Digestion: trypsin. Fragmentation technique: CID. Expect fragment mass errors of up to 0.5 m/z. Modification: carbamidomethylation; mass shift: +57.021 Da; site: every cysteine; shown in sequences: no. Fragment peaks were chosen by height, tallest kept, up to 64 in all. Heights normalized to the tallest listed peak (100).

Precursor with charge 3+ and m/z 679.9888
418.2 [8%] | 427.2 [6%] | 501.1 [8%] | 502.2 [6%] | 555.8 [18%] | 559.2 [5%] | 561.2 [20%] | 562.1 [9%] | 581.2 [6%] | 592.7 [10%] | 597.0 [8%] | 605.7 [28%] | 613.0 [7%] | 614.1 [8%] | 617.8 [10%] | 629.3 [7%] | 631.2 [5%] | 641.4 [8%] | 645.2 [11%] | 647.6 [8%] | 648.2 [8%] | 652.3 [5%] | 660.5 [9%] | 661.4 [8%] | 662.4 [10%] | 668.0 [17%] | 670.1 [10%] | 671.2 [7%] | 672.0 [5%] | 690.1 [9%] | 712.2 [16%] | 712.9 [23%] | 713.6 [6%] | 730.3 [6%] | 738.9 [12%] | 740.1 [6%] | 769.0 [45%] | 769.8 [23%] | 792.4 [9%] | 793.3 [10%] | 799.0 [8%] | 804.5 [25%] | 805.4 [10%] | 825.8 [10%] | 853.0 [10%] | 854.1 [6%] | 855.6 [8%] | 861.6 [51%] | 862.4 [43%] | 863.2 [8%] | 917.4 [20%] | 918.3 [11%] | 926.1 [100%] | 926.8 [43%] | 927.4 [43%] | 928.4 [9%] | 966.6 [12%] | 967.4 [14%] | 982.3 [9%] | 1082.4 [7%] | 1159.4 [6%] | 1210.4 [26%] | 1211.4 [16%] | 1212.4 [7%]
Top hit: N(deam)AENAIEALKEYEPEMGK via the M+1 peak - 60% or NAEN(deam)AIEALKEYEPEMGK via the M+1 peak - 25%
Neutral mass: 2036.945 Da (M+1 peak)
Peak assignments (best match):
- y7^2, 427.2
- b5, 501.1
- y9^2, 555.8
- y5, 561.2
- y5+i, 562.1
- b11^2, 592.7
- b6, 614.1
- y16^3, 617.8
- y17^3, 641.4
- y11^2, 648.2
- y6, 690.1
- y12^2, 712.2
- b13^2, 738.9
- y13^2, 769.0
- y14^2, 804.5
- y15^2, 861.6
- y16^2, 926.1
- y8, 982.3